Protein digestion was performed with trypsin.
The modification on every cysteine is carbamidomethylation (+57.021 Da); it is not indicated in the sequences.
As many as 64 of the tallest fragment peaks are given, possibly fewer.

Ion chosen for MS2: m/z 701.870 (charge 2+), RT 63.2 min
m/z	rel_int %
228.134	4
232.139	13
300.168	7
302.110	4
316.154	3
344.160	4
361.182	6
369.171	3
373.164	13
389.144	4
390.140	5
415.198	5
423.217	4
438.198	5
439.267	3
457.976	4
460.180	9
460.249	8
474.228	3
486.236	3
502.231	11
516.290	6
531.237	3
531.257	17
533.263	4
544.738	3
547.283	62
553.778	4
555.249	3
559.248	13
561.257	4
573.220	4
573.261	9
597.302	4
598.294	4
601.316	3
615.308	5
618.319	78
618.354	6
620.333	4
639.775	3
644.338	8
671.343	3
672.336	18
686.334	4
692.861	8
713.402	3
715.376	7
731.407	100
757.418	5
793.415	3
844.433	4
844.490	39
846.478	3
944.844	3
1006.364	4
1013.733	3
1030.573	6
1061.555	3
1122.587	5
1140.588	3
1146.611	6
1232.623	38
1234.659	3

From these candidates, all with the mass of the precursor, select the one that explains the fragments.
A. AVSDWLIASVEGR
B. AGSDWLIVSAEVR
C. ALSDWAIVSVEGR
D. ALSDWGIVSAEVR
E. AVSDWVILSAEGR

Answer: A
A count of matched b and y ions gives 11 for A, 0 for B, 5 for C, 1 for D and 6 for E.

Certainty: confident
Annotated peaks: y2 (232.139), int WL (300.168), int DW (302.110), y3-NH3 (344.160), y3 (361.182), int SDW (389.144), int DWL (415.198), y4 (460.249), int SDWL (502.231), a5 (531.257), y5 (547.283), b5 (559.248), y6 (618.319), a6 (644.338), b6 (672.336), precursor-H2O++ (692.861), y7-H2O (713.402), y7 (731.407), y8 (844.490), y9 (1030.573), y11 (1232.623)